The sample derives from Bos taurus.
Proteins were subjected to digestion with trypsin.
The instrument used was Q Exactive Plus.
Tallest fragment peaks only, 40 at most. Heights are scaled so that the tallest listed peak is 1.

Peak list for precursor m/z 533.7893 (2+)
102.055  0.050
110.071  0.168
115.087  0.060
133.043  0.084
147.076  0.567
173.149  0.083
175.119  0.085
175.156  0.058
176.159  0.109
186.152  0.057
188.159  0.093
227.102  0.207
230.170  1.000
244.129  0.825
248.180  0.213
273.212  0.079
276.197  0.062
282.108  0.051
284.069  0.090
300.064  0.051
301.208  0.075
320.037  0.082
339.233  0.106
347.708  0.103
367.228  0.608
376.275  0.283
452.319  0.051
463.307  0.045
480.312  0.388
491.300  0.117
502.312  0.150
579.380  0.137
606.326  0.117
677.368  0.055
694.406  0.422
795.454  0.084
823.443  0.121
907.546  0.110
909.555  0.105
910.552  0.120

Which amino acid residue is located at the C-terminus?
The residue is glutamine (Q).

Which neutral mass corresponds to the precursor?
Computed: 1065.564 Da. Method: (m/z − 1.00728) × 2.

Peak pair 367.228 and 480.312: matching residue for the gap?
The difference is 113.084, which corresponds to leucine or isoleucine (L/I), residue mass 113.084.

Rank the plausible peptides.
(tmt)-HLVDEPQ - 98%

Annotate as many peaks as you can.
230.170 = tag ion | 244.129 = y2 | 367.228 = b1 | 147.076 = y1 | 694.406 = b4 | 480.312 = b2 | 227.102 = y2-NH3 | 110.071 = imm H | 579.380 = b3 | 823.443 = b5 | 339.233 = a1 | 347.708 = b4^2+ | 795.454 = a5 | 452.319 = a2 | 102.055 = imm E

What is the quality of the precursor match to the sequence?
With a calculated m/z of 533.7902, the error comes to -1.6 ppm.